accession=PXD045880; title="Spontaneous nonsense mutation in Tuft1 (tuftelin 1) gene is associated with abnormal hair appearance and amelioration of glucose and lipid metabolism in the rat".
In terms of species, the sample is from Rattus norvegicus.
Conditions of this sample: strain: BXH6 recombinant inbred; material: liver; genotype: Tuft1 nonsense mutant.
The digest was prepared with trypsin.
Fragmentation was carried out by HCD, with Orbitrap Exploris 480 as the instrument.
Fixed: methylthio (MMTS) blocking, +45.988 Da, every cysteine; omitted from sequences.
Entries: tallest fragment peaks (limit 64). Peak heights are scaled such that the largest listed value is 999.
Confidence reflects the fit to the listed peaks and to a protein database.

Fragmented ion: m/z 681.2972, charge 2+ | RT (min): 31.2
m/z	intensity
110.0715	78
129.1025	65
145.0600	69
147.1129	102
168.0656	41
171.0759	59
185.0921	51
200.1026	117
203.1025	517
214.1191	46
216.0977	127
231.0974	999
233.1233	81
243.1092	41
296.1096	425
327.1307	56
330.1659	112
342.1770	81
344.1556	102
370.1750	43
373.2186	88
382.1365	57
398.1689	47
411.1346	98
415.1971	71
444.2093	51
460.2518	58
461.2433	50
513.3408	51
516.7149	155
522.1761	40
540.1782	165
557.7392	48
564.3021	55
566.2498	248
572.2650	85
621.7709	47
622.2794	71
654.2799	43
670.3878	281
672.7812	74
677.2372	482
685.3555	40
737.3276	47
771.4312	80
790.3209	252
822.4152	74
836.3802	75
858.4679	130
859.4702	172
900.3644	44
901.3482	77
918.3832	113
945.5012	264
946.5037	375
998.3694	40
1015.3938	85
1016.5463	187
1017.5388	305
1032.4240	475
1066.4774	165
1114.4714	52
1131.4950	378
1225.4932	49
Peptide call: TEVNQIHEDCK [99%]
Explained intensity: 63%
Cleavages seen: 9 of 10
Protein match: Alanine--glyoxylate aminotransferase 2, mitochondrial (Agxt2, Q64565)
Taxon: Rattus norvegicus
Neutral mass: 1360.580 Da
Annotated peaks:
y1	147.1129
y2	296.1096
y3	411.1346
y4	540.1782
y5	677.2372
y6	790.3209
y7	918.3832
y8	1032.4240
y8(2+)	516.7149
y9	1131.4950
y9(2+)	566.2498
b2	231.0974
b3	330.1659
b4	444.2093
b5	572.2650
b6	685.3555
b7	822.4152
b9	1066.4774
y1-H2O	129.1025
y7-H2O	900.3644
y7-NH3	901.3482
y8-NH3	1015.3938
y9-NH3	1114.4714
y9-NH3(2+)	557.7392
y10-H2O(2+)	621.7709
a2	203.1025
precursor-NH3(2+)	672.7812
internal VN	214.1191
internal NQ	243.1092
internal VNQ	342.1770
internal HED	382.1365
Imm-H	110.0715
Further peaks fit a co-eluting peptide: SGAQASSTPLSPTR, 2+, precursor 680.35. Ions: b2 145.0600, b3 216.0977, b4 344.1556, y3 373.2186, y4 460.2518, y6 670.3878, y7 771.4312, y8 858.4679, y9 945.5012